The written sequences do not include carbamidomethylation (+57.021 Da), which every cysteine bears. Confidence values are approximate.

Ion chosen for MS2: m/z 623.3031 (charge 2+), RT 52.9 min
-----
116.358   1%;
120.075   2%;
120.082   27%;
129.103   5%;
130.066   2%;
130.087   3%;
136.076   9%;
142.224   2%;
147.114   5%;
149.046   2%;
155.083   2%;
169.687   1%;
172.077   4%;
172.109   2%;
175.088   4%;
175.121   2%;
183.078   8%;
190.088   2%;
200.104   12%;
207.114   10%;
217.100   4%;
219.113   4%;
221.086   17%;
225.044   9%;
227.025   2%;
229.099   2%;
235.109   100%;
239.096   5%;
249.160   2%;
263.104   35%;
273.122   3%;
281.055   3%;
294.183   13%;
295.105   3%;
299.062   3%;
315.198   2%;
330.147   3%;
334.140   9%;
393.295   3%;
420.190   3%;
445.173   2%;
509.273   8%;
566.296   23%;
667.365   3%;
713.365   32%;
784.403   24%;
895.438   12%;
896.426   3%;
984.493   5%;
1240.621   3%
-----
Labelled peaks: 147.114: y(1), 294.183: y(2), 509.273: y(4), 566.296: y(5), 713.365: y(6), 784.403: y(7), 263.104: b(2), 334.140: b(3), 129.103: y(1)-H2O, 130.087: y(1)-NH3, 895.438: y(8)-NH3, 445.173: b(4)-NH3, 235.109: a(2), 172.109: internal-AQ-CO, 200.104: internal-AQ, 219.113: internal-FA, 273.122: internal-GSQ, 420.190: internal-FGSQ, 120.082: immonium F
Best match: N(deam)FAQAFGSQFK (confidence 99%)
Modifications: deamidation on N1
Monoisotopic mass: 1244.5826 Da
Precursor mass error: +7.3 ppm
Matched intensity: 72%
Bonds covered: 8 of 10
From protein: Zinc finger protein 281 (ZNF281, Q9Y2X9)
Protein positions: 830-840
Measured neutral mass: 1244.592 Da
Order taken from the database: N1-F2, S8-Q9

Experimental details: The sample analysed here came from Homo sapiens. Fragment ions were generated by HCD.